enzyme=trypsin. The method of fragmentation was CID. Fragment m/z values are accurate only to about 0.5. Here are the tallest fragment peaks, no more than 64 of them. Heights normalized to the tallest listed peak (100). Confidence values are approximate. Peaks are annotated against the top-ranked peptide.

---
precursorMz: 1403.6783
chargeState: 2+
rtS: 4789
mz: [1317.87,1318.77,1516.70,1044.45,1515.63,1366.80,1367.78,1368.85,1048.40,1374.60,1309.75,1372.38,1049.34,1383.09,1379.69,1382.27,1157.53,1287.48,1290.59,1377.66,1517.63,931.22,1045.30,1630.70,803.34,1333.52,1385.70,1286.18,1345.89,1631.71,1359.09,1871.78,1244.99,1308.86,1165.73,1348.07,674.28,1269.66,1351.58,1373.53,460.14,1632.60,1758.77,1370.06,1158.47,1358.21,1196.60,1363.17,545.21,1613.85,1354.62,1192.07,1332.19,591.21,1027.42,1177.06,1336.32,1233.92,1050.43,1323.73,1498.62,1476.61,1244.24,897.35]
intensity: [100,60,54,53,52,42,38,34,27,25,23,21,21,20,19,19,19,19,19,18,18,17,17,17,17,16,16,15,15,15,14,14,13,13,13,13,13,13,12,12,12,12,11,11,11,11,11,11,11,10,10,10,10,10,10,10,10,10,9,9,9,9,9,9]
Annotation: b_4-H2O (460.14); y_4 (545.21); b_5 (591.21); y_5 (674.28); y_6 (803.34); y_7 (931.22); y_8-NH3 (1027.42); y_8 (1044.45); y_8 isotope (1045.30); b_9 (1048.40); b_9 isotope (1049.34); y_9 (1157.53); y_21++ (1244.24); y_22++ (1317.87); b_12-H2O (1374.60); y_12-NH3 (1498.62); y_12 (1515.63); y_12 isotope (1516.70); y_13 (1630.70); y_13 isotope (1631.71); y_14 (1758.77); y_15 (1871.78)
Interpretation: (cam)-DFSALESQLQDTQELLQEENRQK
Probability: 55%
Competing matches: D(cam)FSALESQLQDTQELLQEENRQK 15%; something else 30%
The site of the modification is ambiguous.